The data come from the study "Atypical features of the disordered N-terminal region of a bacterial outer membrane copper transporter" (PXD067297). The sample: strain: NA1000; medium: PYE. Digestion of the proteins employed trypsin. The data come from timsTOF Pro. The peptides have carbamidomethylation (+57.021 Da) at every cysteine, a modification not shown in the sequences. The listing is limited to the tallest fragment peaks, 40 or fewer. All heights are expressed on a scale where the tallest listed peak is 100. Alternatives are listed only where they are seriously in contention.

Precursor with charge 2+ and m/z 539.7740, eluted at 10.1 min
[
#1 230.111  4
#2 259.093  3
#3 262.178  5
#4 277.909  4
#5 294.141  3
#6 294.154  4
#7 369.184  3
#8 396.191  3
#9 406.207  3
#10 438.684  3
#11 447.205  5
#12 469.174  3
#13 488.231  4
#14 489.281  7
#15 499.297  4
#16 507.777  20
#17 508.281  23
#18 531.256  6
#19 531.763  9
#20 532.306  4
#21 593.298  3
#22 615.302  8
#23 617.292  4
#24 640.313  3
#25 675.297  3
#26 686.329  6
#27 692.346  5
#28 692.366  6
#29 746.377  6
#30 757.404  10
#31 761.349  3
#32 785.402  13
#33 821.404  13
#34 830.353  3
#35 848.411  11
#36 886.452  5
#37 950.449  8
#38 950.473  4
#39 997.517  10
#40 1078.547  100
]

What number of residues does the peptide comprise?
9 residues in total.

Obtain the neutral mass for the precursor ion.
(m/z − 1.00728) × 2 = 1077.533 Da.

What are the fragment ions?
294.154 -> y(2) +M[Oxidation]K | 593.298 -> y(5) +EAV | 692.366 -> y(6) +V | 821.404 -> y(7) +E | 950.449 -> y(8) +E | 615.302 -> b(5) | 686.329 -> b(6) +A | 785.402 -> b(7) +V | 886.452 -> y(8)-CH4SO | 369.184 -> b(3)-H2O | 507.777 -> parent-CH4SO^2 | 531.256 -> parent-NH3^2 | 1078.547 -> parent | 508.281 -> parent-CH4SO^2+i

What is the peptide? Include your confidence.
KEEVEAVM[Oxidation]K, probability 99%